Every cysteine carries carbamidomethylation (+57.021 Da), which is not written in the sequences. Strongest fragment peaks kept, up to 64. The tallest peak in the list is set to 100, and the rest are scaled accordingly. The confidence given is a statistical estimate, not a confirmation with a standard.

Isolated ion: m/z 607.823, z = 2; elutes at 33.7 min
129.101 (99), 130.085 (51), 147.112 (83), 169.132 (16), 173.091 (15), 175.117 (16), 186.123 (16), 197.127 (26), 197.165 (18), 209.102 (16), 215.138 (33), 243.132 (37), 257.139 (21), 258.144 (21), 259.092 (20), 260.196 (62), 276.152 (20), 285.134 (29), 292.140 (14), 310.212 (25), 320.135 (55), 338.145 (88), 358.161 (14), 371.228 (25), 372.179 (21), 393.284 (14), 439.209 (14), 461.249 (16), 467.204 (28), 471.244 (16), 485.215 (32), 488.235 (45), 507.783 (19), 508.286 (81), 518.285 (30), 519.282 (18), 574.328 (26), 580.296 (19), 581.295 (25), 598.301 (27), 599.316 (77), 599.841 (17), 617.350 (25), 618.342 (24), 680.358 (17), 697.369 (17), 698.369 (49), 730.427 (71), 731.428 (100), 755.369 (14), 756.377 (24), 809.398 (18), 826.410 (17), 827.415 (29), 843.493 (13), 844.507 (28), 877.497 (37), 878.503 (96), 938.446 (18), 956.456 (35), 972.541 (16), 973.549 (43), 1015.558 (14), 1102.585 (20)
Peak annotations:
y_1: 147.112
y_2: 260.196
y_4: 518.285
y_5: 617.350
y_6: 730.427
y_7: 877.497
y_8++: 507.783
b_3: 338.145
b_4: 485.215
b_5: 598.301
b_6: 697.369
b_7: 826.410
y_1-H2O: 129.101
y_1-NH3: 130.085
y_3-H2O: 371.228
b_3-H2O: 320.135
b_4-H2O: 467.204
b_5-H2O: 580.296
a_2: 173.091
precursor-NH3++: 599.316
VEE internal: 358.161
EEL internal: 372.179
LVEE internal: 471.244
Putative peptide: EAHFLVEELK (confidence 99%)
Modified residues: none; Molecular formula: C56H87N13O17; Calculated mass: 1213.6343 Da; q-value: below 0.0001; From protein: Cytochrome P450 2E1 (Cyp2e1, Q05421); Organism: Mus musculus; Neutral mass: 1213.631 Da

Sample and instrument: Biological source: Mus musculus. Experimental condition: material: liver; extract: carbamyl-lysine peptide immunoenrichment. The protease used was trypsin. Spectra from Orbitrap Fusion Lumos, fragmentation method HCD.